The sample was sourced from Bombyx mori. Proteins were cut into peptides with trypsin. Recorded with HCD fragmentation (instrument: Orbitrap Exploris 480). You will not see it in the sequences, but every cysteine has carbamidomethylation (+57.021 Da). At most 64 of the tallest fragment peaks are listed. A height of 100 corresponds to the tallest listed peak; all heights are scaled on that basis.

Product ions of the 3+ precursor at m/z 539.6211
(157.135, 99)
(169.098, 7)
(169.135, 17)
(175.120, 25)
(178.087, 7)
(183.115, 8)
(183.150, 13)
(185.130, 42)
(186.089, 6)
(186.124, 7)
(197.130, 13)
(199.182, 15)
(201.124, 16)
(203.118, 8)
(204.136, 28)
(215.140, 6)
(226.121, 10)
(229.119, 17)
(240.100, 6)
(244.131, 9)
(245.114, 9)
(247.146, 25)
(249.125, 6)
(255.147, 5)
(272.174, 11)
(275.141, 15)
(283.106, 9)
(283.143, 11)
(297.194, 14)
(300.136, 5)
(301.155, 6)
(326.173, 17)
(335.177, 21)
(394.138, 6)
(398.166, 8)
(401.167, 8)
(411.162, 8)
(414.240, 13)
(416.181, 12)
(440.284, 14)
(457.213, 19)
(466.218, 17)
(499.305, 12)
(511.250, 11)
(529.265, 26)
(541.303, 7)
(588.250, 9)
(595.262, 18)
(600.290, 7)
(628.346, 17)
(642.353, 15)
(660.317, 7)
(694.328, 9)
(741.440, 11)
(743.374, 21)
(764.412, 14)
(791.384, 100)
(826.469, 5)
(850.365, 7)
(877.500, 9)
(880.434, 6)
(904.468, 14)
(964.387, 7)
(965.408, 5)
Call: ALIDGDKIPVEMMGK (prob. 0.99)
PTMs: none; Molecular formula: C70H121N17O22S2; Error: +6.3 ppm; Backbone bonds with an ion: 8 of 14; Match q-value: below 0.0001; Protein: Choline/carnitine acyltransferase domain-containing protein (A0A8R2ASD8); Position in protein: 238-252; Species: Bombyx mori
Peak annotations:
m/z 157.135: a2
m/z 185.130: b2
m/z 186.124: y2-H2O
m/z 204.136: y2
m/z 301.155: internal GDK
m/z 326.173: internal PVE
m/z 335.177: y3
m/z 401.167: internal IDGD
m/z 414.240: internal GDKI
m/z 416.181: internal DGDK
m/z 457.213: internal PVEM
m/z 466.218: y4
m/z 595.262: y5
m/z 694.328: y6
m/z 791.384: y7
m/z 826.469: b8
m/z 904.468: y8